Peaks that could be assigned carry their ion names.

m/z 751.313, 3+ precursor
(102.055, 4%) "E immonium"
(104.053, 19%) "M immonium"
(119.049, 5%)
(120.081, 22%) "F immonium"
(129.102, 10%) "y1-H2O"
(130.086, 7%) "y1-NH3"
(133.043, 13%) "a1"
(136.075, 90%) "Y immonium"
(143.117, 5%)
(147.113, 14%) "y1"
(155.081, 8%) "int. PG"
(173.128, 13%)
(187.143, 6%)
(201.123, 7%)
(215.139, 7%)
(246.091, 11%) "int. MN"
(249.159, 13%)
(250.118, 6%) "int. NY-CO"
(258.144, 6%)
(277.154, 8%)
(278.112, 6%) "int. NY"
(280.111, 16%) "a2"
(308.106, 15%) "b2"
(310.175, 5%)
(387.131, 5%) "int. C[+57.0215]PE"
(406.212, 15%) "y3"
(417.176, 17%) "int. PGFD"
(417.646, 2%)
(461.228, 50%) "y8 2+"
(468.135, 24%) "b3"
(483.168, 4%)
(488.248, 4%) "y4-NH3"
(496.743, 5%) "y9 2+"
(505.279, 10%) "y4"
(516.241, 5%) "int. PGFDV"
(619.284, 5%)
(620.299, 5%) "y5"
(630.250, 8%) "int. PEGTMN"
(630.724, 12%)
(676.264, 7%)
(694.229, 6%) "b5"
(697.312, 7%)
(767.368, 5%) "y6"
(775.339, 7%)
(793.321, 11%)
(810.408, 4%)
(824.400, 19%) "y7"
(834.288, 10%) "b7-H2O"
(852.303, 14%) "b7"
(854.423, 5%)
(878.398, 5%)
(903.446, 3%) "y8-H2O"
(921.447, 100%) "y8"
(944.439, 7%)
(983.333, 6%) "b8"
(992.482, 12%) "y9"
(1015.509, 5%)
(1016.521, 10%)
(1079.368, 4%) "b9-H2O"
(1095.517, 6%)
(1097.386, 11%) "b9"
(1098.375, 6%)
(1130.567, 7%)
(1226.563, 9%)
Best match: C[+57.0215]FC[+57.0215]PEGTMNYAPGFDVC[+57.0215]VK
Reliability: very strong, 99%
Lower-ranked matches: none close
Chemical formula: C97H142N24O30S4
Intensity explained: 75%
Backbone bonds with an ion: 14 of 18
Protein match: Mucin-2 (MUC2, Q02817)
Species: Homo sapiens
Order taken from the database: C1-F2, P4-E5, G6-T7, C17-V18

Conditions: This one is from Homo sapiens. Sample details: material: colorectal tissue, microdissected cells (FFPE); clinical group: normal mucosa. Fragmentation | HCD.